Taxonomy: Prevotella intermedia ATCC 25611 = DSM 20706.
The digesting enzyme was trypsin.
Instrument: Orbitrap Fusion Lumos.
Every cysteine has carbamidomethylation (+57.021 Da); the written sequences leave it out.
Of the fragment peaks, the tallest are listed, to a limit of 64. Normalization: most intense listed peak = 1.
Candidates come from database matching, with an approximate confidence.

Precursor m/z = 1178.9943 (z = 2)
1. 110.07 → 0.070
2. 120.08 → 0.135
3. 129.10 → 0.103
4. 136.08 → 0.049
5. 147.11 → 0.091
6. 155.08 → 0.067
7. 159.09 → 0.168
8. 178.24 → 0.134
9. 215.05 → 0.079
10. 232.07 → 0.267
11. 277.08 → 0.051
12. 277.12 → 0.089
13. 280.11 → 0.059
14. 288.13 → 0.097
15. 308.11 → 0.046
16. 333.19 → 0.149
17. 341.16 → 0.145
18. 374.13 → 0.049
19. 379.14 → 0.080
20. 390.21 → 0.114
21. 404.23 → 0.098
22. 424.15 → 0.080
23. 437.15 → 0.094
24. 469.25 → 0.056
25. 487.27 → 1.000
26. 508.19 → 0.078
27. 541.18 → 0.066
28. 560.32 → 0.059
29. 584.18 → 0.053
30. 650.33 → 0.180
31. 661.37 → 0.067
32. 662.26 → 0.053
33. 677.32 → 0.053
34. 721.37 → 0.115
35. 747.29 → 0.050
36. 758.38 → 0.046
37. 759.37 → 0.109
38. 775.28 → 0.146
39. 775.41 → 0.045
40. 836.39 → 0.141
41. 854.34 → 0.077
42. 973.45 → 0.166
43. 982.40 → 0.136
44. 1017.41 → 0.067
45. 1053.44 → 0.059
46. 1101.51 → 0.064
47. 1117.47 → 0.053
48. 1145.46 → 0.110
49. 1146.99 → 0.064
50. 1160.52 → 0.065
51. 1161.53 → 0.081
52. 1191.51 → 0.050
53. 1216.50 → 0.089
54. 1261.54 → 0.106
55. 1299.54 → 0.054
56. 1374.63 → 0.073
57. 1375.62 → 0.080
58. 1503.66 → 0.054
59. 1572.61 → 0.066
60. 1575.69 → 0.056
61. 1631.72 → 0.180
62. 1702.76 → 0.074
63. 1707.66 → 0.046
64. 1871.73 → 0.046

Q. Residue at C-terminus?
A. K, that is, lysine.

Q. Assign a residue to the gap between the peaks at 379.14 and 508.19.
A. With a residue mass of 129.04, glutamate (E) matches the gap of 129.05.

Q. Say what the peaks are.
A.
  110.07 imm(H)
  120.08 imm(F)
  129.10 y1-H2O
  136.08 imm(Y)
  147.11 y1
  155.08 PG internal
  159.09 imm(W)
  232.07 b2
  277.08 EM(ox) internal
  277.12 FE internal
  280.11 CF-CO internal
  308.11 CF internal
  333.19 y2
  341.16 PGW internal
  379.14 b3
  390.21 y3
  424.15 FEM(ox) internal
  437.15 CFE internal
  469.25 y4-H2O
  487.27 y4
  508.19 b4
  541.18 CQHD internal
  584.18 CFEM(ox) internal
  650.33 y5
  662.26 b6-CH4SO
  721.37 y6
  836.39 y7
  973.45 y8
  1101.51 y9
  1146.99 precursor-CH4SO(2+)
  1261.54 y10
  1374.63 y11
  1375.62 y11 M+1
  1503.66 y12
  1572.61 b14-CH4SO
  1631.72 y14
  1702.76 y15
  1707.66 b15

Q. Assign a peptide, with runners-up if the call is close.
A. ACFEM(ox)AGAEICQHDAYPGWK
Confidence: almost certain
Lower-ranked matches: n/a